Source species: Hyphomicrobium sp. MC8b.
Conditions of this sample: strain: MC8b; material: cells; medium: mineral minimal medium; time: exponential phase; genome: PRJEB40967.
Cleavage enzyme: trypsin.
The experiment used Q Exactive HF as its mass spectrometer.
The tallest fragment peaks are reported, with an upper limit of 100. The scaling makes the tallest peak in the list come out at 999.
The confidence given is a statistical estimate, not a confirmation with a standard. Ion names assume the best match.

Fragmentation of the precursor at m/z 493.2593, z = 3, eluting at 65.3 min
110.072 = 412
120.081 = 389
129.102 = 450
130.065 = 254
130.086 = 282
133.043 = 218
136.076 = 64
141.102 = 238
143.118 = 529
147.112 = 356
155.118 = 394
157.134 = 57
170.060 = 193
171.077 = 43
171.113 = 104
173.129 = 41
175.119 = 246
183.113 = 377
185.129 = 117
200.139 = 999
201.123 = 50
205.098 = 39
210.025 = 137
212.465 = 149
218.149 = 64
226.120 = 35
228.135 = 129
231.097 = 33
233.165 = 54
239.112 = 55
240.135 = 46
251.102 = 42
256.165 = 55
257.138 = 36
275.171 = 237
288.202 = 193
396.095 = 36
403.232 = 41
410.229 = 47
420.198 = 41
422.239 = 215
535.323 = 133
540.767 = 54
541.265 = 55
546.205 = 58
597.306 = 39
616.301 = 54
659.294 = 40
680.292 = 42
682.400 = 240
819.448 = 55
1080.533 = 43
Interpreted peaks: 200.139 = a2, 143.118 = internal-IG-CO, 129.102 = y1-H2O, 110.072 = imm(H), 120.081 = imm(F), 147.112 = y1, 130.086 = y1-NH3, 275.171 = y3, 133.043 = imm(C(cam)), 422.239 = y4, 535.323 = y5, 228.135 = b2, 171.113 = internal-IG, 218.149 = y2, 819.448 = y7, 541.265 = y9 2+ M+1, 239.112 = internal-TH, 540.767 = y9 2+, 201.123 = y2-NH3, 410.229 = y7 2+, 1080.533 = y9, 597.306 = y10 2+, 205.098 = internal-FG
ID: NIGLC(+57.02)THFLFGAK
Confidence in the match: likely, 65%
Runners-up: NIGIC(+57.02)THFLFGAK - long shot, 35%
I/L variants: identical fragment masses.